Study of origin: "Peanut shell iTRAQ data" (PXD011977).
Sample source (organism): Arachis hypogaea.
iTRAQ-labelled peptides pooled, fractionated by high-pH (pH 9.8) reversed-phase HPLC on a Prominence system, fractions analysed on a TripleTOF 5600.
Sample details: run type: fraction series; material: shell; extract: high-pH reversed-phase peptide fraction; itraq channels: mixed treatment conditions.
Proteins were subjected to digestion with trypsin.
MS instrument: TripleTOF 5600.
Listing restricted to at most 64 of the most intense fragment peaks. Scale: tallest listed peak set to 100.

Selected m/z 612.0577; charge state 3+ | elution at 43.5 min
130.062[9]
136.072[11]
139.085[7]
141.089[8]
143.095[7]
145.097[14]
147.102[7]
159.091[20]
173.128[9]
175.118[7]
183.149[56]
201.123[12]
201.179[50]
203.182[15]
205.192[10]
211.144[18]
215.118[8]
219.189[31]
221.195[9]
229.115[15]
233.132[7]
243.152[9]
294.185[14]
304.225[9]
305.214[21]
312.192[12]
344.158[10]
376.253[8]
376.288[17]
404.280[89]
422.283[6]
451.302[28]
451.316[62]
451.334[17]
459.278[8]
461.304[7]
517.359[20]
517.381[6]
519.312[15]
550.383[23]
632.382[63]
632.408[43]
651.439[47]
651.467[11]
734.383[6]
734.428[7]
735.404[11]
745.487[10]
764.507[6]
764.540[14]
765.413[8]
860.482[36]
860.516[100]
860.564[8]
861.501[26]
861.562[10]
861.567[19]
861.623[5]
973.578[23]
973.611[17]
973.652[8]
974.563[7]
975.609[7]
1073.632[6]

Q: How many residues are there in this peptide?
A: Residue count: 11.

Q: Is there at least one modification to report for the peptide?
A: Yes, it bears an iTRAQ 8-plex tag on the N-terminus and an iTRAQ 8-plex tag on K11.

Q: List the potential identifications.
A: [iTRAQ8plex]-VIDLDLPITVK[iTRAQ8plex]
Estimated confidence: firm, 99%

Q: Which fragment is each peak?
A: int. TV-CO 173.13 | int. LP-CO 183.15 | int. TV 201.12 | int. LP 211.14 | int. ID 229.12 | whole tag 305.21 | int. PIT 312.19 | a1 376.29 | b1 404.28 | y5-H2O++ 422.28 | y1 451.32 | b2 517.36 | y2 550.38 | b3 632.38 | y3 651.44 | b4 745.49 | y4 764.51 | b5 860.52 | y5 861.57 | b6 973.58